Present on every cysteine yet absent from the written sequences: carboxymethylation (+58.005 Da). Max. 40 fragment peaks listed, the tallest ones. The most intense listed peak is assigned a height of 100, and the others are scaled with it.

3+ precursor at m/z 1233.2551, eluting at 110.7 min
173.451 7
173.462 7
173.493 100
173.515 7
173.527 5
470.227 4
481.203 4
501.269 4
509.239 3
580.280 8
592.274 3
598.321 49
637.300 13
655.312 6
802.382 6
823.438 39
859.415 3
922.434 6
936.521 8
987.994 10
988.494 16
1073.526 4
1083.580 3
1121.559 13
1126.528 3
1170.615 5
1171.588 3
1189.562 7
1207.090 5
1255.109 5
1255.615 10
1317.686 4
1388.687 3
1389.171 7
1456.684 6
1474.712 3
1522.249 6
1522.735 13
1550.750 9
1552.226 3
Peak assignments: 481.20 -> b6-18; 501.27 -> y4; 580.28 -> b7-18; 598.32 -> y5; 637.30 -> b8-18; 655.31 -> b8; 823.44 -> y7; 922.43 -> b11; 936.52 -> y8; 987.99 -> y18^2; 988.49 -> y18^2 13C; 1083.58 -> y9; 1121.56 -> y21^2; 1170.62 -> y10; 1189.56 -> b14; 1255.11 -> y24^2; 1255.62 -> y24^2 13C; 1317.69 -> y11; 1388.69 -> y27^2; 1456.68 -> b17; 1522.25 -> y30^2; 1550.75 -> y31^2
Sequences that fit: {"TGDAGPVGPP[Oxidation]GPP[Oxidation]GPP[Oxidation]GP[Oxidation]PGPPSGGFDFSFLPQPPQEK": "20%", "TGDAGPVGPP[Oxidation]GP[Oxidation]PGPP[Oxidation]GPP[Oxidation]GPPSGGFDFSFLPQPPQEK": "20%"}
The fragments leave the site open.
Measured neutral mass: 3696.743 Da

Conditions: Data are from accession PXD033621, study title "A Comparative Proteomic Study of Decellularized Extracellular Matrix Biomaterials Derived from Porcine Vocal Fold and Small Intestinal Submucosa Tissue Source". This one is from Sus scrofa. Proteolysis: trypsin. Acquisition was done on Orbitrap Fusion.